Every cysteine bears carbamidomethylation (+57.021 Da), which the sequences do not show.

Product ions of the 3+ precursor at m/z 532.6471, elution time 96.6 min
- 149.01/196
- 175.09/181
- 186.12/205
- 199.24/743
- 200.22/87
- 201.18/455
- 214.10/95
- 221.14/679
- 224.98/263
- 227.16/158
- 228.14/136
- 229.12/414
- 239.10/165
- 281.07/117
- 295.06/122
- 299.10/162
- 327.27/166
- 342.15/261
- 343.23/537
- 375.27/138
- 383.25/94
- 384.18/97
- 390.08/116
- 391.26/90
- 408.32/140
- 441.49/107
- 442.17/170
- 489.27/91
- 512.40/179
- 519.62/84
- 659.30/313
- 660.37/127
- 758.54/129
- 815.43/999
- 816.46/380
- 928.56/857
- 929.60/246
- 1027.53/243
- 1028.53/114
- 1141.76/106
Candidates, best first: {"LLDINVLGVFHTVR": "secure, 99%"}
Molecular formula: C74H122N20O19; Precursor error: -0.0 ppm; Protein match: Short-chain dehydrogenase/reductase SDR (MSMEI_4090, I7FPA9); Protein positions: 111-124; Measured neutral mass: 1594.919 Da
Peak identities:
175.09,y1
375.27,y3
512.40,y4
659.30,y5
758.54,y6
815.43,y7
408.32,y7²⁺
928.56,y8
1027.53,y9
343.23,y9³⁺
1141.76,y10
227.16,b2
342.15,b3
199.24,a2
660.37,y5+i
816.46,y7+i
929.60,y8+i
1028.53,y9+i

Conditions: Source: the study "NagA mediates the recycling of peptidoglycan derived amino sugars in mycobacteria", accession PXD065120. In terms of species, the sample is from Mycolicibacterium smegmatis. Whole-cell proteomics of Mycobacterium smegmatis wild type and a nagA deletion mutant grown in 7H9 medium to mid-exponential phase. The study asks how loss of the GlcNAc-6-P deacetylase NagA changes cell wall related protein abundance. Sample details: material: whole cells; medium: Middlebrook 7H9; time: mid-exponential phase (OD600 0.8); genotype: wild type. Cleavage enzyme: trypsin. The mass spectrometer was Orbitrap Fusion. MS2 resolution: low (0.5 m/z tolerance).